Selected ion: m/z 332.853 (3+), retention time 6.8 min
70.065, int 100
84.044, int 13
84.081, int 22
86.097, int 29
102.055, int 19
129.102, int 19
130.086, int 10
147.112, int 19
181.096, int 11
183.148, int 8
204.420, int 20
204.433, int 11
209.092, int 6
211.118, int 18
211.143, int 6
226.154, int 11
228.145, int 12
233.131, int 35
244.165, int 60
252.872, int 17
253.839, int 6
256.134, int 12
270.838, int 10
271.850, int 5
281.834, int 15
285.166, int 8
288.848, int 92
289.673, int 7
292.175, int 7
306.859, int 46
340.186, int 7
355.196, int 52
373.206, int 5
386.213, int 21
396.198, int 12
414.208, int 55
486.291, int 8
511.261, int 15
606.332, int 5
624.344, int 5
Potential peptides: {"ARGQ[Deamidated]PLEPK": "99%"}
Modified residues: deamidation on Q4; Molecular formula: C43H73N13O14; Bond coverage: 7 of 8; Observed mass: 995.537 Da
Marked peaks: 147.112 y_1, 244.165 y_2, 373.206 y_3, 486.291 y_4, 292.175 y_5++, 228.145 b_2, 285.166 b_3, 414.208 b_4, 511.261 b_5, 256.134 b_5++, 624.344 b_6, 129.102 y_1-H2O, 130.086 y_1-NH3, 226.154 y_2-H2O, 355.196 y_3-H2O, 211.118 b_2-NH3, 396.198 b_4-H2O, 606.332 b_6-H2O, 386.213 a_4, 183.148 PL-CO internal, 211.143 PL internal, 340.186 Q[Deamidated]PL internal, 70.065 immonium P, 84.044 immonium E-H2O, 84.081 immonium K-NH3, 86.097 immonium L/I, 102.055 immonium E

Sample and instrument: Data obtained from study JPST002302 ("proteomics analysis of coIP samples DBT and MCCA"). Sample species: Mus musculus. Recorded for this sample: treatment: anti-DBT antibody pull-down. Cleavage enzyme: trypsin. How were the spectra acquired? On Q Exactive, using HCD.